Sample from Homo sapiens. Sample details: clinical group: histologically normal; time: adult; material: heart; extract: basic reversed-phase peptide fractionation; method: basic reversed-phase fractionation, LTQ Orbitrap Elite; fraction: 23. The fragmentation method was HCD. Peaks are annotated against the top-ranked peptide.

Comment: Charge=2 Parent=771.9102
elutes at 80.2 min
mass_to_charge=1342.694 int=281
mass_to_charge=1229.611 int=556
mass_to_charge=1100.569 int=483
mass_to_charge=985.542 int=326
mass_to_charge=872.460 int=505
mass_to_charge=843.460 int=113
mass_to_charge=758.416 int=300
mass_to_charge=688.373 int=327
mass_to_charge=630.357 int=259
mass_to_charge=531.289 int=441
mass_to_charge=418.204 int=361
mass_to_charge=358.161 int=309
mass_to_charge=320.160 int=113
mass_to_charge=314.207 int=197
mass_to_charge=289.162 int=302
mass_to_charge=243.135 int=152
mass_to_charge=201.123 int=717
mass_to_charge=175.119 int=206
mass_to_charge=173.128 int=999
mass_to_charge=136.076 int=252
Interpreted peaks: a2 (173.128), y1 (175.119), b2 (201.123), internal LE (243.135), y2 (289.162), b3 (314.207), internal LED (358.161), y3 (418.204), y4 (531.289), y5 (630.357), y6 (758.416), y7 (872.460), y8 (985.542), y9 (1100.569), y10 (1229.611), y11 (1342.694)
Putative peptide: SLLEDLNQVIENR
Reliability: 99%
Elemental formula: C65H111N19O24
Calculated monoisotopic mass: 1541.8049 Da
Bonds covered: 11 of 12
Observed mass: 1541.806 Da